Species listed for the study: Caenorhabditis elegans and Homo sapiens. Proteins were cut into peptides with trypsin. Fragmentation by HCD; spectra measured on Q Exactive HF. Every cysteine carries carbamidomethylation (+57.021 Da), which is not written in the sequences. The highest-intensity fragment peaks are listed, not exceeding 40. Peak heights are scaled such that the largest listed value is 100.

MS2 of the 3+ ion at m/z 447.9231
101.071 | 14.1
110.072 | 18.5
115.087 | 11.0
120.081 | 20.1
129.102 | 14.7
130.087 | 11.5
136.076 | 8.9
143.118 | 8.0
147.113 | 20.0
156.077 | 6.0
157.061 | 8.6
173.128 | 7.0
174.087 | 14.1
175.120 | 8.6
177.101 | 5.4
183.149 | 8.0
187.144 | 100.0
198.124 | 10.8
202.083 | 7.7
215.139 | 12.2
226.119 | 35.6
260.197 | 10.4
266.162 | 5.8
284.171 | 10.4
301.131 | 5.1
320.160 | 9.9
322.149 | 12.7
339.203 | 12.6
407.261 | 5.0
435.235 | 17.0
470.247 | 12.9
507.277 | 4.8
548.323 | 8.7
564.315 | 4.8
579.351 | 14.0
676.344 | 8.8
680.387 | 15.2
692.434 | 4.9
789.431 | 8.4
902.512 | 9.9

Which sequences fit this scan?
TLPQLLTQYHK
Posterior probability: 0.99

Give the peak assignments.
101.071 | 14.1 immonium Q
110.072 | 18.5 immonium H
115.087 | 11.0 ?
120.081 | 20.1 ?
129.102 | 14.7 y1-H2O
130.087 | 11.5 y1-NH3
136.076 | 8.9 immonium Y
143.118 | 8.0 ?
147.113 | 20.0 y1
156.077 | 6.0 ?
157.061 | 8.6 ?
173.128 | 7.0 ?
174.087 | 14.1 ?
175.120 | 8.6 ?
177.101 | 5.4 ?
183.149 | 8.0 ?
187.144 | 100.0 a2
198.124 | 10.8 int(PQ-CO)
202.083 | 7.7 ?
215.139 | 12.2 b2
226.119 | 35.6 int(PQ)
260.197 | 10.4 ?
266.162 | 5.8 y2-H2O
284.171 | 10.4 y2
301.131 | 5.1 int(YH)
320.160 | 9.9 ?
322.149 | 12.7 ?
339.203 | 12.6 int(LPQ)
407.261 | 5.0 ?
435.235 | 17.0 ?
470.247 | 12.9 ?
507.277 | 4.8 y8-NH3++
548.323 | 8.7 ?
564.315 | 4.8 y9++
579.351 | 14.0 ?
676.344 | 8.8 y5
680.387 | 15.2 ?
692.434 | 4.9 ?
789.431 | 8.4 y6
902.512 | 9.9 y7

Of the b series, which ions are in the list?
b2.